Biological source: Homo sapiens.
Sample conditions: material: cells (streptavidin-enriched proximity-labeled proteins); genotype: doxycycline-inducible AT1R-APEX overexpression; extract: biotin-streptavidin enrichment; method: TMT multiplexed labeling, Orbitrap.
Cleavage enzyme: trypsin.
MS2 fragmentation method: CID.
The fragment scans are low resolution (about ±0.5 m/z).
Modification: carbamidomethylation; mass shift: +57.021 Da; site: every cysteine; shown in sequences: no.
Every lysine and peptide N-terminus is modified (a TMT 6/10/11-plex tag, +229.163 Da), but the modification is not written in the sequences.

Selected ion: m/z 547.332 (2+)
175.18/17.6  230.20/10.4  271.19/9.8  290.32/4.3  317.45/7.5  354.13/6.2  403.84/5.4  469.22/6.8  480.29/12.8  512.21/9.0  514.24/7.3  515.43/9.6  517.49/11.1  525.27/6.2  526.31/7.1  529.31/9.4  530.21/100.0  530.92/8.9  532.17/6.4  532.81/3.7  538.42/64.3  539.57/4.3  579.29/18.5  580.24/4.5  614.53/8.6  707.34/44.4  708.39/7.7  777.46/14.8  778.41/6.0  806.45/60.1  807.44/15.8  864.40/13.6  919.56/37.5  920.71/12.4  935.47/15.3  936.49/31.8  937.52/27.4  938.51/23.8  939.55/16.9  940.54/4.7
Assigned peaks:
175.18  y1+ +R
515.43  y4+ +QVI
614.53  y5+ +V
777.46  y6+ +Y
317.45  b1+ +S
480.29  b2+ +Y
579.29  b3+ +V
707.34  b4+ +Q
806.45  b5+ +V
919.56  b6+ +I
271.19  y2-NH3+
538.42  precursor-H2O++
580.24  b3+ 13C
708.39  b4+ 13C
778.41  y6+ 13C
807.44  b5+ 13C
920.71  b6+ 13C
Match: SYVQVIR (prob. 0.99)
Matched intensity: 51%
Species: Homo sapiens
Measured neutral mass: 1092.649 Da
Termini: one end was not made by the enzyme